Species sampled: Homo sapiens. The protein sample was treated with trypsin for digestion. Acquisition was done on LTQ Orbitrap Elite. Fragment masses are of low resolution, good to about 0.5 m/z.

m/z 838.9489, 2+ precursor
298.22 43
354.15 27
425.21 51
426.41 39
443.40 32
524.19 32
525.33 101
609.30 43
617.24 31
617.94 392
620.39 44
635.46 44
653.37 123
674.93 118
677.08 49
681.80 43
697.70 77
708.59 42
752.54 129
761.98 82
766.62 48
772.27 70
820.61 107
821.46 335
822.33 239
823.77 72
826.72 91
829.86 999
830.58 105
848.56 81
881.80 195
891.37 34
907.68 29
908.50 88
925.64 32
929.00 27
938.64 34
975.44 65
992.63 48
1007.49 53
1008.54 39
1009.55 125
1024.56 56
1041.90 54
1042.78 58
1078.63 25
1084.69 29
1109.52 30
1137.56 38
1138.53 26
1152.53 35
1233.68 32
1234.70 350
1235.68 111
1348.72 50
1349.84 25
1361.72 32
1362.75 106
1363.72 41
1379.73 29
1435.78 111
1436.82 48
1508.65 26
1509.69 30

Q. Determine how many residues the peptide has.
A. 14 residues long.

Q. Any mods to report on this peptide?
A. Yes, a SILAC label on K14.

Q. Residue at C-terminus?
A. That is lysine (K).

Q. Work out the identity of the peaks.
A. 298.22 (y2 +FK[Label:2H(4)]); 525.33 (y4 +NI); 653.37 (y5 +Q); 752.54 (y6 +V); 1009.55 (y8 +QE); 1137.56 (y9 +Q); 1234.70 (y10 +P); 617.94 (y10²⁺); 1348.72 (y11 +N); 674.93 (y11²⁺); 1435.78 (y12 +S); 443.40 (b4); 1024.56 (b9); 1152.53 (b10 +Q); 1379.73 (b12 +NI); 635.46 (y5-H2O); 992.63 (y8-NH3); 425.21 (b4-H2O); 908.50 (b8-NH3); 1007.49 (b9-NH3); 1361.72 (b12-H2O); 1362.75 (b12-NH3); 1509.69 (b13-NH3); 829.86 (p-H2O²⁺); 1008.54 (b9-NH3 M+1); 1138.53 (y9 M+1); 1235.68 (y10 M+1); 1349.84 (y11 M+1); 1363.72 (b12-NH3 M+1); 1436.82 (y12 M+1)

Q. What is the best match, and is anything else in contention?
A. QLSNPQQEVQNIFK[Label:2H(4)], near certain